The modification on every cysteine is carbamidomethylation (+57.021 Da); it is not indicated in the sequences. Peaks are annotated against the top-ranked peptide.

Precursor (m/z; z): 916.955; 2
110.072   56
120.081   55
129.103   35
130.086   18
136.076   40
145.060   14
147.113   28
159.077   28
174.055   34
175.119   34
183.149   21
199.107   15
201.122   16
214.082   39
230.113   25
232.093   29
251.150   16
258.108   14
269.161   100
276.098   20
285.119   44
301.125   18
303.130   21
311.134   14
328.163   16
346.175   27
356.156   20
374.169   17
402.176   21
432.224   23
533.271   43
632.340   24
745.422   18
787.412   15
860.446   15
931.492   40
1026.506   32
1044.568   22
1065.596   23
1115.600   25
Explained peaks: 110.07 = immonium H, 136.08 = immonium Y, 145.06 = b2, 159.08 = int. SA, 201.12 = int. VT, 214.08 = b3-H2O, 230.11 = int. TQ, 232.09 = b3, 251.15 = y2-H2O, 258.11 = int. AAD, 269.16 = y2, 285.12 = b4-H2O, 303.13 = b4, 346.18 = a5, 356.16 = b5-H2O, 374.17 = b5, 402.18 = int. TYH, 432.22 = y3, 533.27 = y4, 632.34 = y5, 745.42 = y6, 860.45 = y7, 931.49 = y8, 1044.57 = y9, 1115.60 = y10
Match: SGSAADTQAIADIVTYHL, 99%
Mods: none
Molecular formula: C79H125N21O29
Monoisotopic mass: 1831.8952 Da
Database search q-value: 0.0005
Neutral mass: 1831.895 Da
Specificity: one end was not made by the enzyme
Order not shown by the fragments: S1-G2, D6-Q8, H17-L18

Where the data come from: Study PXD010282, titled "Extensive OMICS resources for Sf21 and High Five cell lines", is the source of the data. Species in the dataset: Spodoptera frugiperda and Trichoplusia ni. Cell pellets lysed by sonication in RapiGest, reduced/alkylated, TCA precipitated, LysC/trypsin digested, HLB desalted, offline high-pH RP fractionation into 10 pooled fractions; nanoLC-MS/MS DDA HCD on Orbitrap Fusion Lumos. Enzymatic digestion was performed using trypsin. Processing: isotope clusters collapsed and converted to charge 1; other peaks left as measured.